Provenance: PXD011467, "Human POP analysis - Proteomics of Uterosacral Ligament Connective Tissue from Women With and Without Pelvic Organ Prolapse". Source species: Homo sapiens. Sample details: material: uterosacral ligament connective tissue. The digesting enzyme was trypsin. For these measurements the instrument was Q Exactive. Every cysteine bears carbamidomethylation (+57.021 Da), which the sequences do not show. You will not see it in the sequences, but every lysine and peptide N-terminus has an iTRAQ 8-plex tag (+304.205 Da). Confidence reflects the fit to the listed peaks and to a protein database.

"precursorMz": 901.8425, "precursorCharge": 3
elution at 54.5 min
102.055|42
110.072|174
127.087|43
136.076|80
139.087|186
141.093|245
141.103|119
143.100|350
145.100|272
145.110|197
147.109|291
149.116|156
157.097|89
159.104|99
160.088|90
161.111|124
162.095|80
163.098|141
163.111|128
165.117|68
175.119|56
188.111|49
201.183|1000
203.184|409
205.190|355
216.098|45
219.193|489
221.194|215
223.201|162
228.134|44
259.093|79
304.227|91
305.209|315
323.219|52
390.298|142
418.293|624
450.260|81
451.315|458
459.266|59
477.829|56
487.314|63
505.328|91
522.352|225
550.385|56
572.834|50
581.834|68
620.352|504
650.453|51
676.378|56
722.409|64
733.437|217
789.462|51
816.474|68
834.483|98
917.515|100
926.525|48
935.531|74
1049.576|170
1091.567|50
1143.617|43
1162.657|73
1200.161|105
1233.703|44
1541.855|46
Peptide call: ISDLTTNLAEEEEKAK [secure, 99%]
PTMs: only the fixed ones | Monoisotopic mass: 2702.5106 Da | Precursor mass error: -1.8 ppm | Neutral mass: 2702.506 Da | Stretches of unproven order: none
Fragment ions: 418.293 is b1; 620.352 is b3; 451.315 is y1; 305.209 is cleaved tag; 522.352 is y2; 733.437 is b4; 1049.576 is b7; 390.298 is a1; 917.515 is b6-H2O; 834.483 is b5; 505.328 is b2; 935.531 is b6; 1162.657 is b8; 816.474 is b5-H2O; 487.314 is b2-H2O; 477.829 is y3(2+); 1541.855 is y8; 1233.703 is b9; 1143.617 is y15(2+); 102.055 is Imm-E